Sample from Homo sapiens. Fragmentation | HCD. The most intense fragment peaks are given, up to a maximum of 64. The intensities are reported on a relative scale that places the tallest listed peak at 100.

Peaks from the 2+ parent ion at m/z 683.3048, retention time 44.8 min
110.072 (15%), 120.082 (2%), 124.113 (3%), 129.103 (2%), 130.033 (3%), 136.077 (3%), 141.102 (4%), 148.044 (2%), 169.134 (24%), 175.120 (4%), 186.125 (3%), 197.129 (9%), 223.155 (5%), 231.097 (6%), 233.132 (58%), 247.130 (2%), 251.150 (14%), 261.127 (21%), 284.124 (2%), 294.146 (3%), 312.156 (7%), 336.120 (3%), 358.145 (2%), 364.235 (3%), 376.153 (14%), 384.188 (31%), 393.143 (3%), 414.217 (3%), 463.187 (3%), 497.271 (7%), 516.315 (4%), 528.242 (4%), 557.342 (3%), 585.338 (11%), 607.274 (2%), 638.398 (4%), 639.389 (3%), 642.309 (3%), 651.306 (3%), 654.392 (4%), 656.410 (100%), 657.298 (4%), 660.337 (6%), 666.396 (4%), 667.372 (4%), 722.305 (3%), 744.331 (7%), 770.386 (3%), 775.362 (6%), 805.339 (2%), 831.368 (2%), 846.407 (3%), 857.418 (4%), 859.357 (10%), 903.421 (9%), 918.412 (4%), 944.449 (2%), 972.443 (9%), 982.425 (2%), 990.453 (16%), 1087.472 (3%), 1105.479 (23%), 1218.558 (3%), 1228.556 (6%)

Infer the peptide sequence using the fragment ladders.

The 2+ precursor at m/z 683.3048 corresponds to a neutral mass of 1364.595 Da.

y ions: C-terminus first, starting mass water plus a proton (19.018):
y2 247.130: +228.112 = a mass that would fit D + L/I, or E + V, or M + P
y3 384.188: +137.058 = H
y4 497.271: +113.083 = L/I
y5 660.337: +163.066 = Y
y6 775.362: +115.025 = D
y7 846.407: +71.045 = A
y8 903.421: +57.014 = G
y9 990.453: +87.032 = S
y10 1105.479: +115.026 = D
y11 1218.558: +113.079 = L/I
Remainder from the last y ion to MH+: 147.04 = M(+15.99)

Take a proton (1.007) as the start and read the b series from the N-terminus:
b2 261.127: +260.120 = a mass that would fit L/I + M(+15.99), or P + Y
b3 376.153: +115.026 = D
b4 463.187: +87.034 = S
b? 982.425: +519.238 = an unresolved gap
From: last b ion; to: whole peptide (MH+ - H2O); difference: 365.17 = an unresolved gap

Sequence with mass gaps: M[+15.9949]LDSGADYLH{228.112}. Any L could be I.

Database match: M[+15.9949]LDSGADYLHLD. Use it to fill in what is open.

228.112 = LD (calculated 228.111)
The whole peptide comes to 1364.592 Da, against 1364.595 measured.

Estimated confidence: 99%
Fragment matches: {"233.132": "a2", "384.188": "y3", "1105.479": "y10", "261.127": "b2", "990.453": "y9", "110.072": "Imm-H", "251.150": "int. LH", "376.153": "b3", "903.421": "y8", "972.443": "y9-H2O", "197.129": "b2-CH4SO", "497.271": "y4", "312.156": "b3-CH4SO", "775.362": "y6", "660.337": "y5", "223.155": "int. LH-CO", "846.407": "y7", "1087.472": "y10-H2O", "651.306": "precursor-CH4SO^2", "136.077": "Imm-Y", "463.187": "b4", "1218.558": "y11", "364.235": "int. LHL", "247.130": "y2", "805.339": "b8-CH4SO", "982.425": "b9", "358.145": "b3-H2O"}